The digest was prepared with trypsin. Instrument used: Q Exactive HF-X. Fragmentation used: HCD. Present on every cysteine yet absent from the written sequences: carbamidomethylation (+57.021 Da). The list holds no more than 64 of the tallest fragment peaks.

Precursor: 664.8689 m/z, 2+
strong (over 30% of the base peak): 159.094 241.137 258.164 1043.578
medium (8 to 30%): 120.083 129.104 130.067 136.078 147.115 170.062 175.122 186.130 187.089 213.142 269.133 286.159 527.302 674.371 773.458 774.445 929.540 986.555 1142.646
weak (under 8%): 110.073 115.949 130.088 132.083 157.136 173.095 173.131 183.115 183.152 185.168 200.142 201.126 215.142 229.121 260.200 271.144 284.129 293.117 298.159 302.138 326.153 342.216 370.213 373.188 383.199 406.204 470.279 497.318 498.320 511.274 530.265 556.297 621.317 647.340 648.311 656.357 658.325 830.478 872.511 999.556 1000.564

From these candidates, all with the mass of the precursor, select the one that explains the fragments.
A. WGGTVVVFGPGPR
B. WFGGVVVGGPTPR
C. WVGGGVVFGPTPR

C
Matched b and y ions per candidate: 2 for A, 4 for B and 10 for C.

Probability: 0.99
Peak annotations: 120.083 [imm. F], 159.094 [imm. W], 175.122 [y1], 258.164 [a2], 271.144 [int(VGGG)], 286.159 [b2], 470.279 [y4], 527.302 [y5], 556.297 [b6], 656.357 [parent-17^2], 674.371 [y6], 872.511 [y8], 929.540 [y9], 986.555 [y10], 1043.578 [y11], 1142.646 [y12]